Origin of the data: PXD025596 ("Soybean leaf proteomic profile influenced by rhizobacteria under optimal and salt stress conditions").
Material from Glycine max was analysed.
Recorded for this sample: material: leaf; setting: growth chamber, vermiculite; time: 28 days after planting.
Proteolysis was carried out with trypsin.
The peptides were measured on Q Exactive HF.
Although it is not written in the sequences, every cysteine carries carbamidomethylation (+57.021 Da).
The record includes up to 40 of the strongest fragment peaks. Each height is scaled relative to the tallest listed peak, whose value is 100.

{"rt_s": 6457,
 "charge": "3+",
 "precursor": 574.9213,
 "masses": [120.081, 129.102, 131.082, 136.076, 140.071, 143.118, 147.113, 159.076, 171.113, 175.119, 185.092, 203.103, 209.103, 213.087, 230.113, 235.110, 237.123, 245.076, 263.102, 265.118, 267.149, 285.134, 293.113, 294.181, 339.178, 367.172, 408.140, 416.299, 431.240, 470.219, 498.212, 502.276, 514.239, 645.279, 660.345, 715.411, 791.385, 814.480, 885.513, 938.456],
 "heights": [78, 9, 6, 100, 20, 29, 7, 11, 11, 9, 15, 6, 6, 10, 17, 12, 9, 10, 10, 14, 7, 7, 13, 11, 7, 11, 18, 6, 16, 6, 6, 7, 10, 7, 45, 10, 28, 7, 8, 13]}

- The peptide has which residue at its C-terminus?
  The residue is lysine (K).

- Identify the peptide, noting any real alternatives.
  ETYEDFFMGTAHFK
Confidence: confident

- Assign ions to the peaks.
  120.081: imm(F) | 129.102: y1-H2O | 131.082: internal GT-CO | 136.076: imm(Y) | 147.113: y1 | 159.076: internal GT | 203.103: a2 | 209.103: internal AH | 213.087: b2-H2O | 230.113: internal GTA | 235.110: internal DF-CO | 237.123: internal TY-CO | 245.076: internal ED | 263.102: internal DF | 265.118: internal TY | 285.134: internal HF | 293.113: internal YE | 294.181: y2 | 367.172: internal GTAH | 408.140: internal YED | 431.240: y3 | 502.276: y4 | 660.345: y6 | 791.385: y7 | 938.456: y8

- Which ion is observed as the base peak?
  Ion: imm(Y). m/z: 136.076. Corresponds to the immonium ion of tyrosine.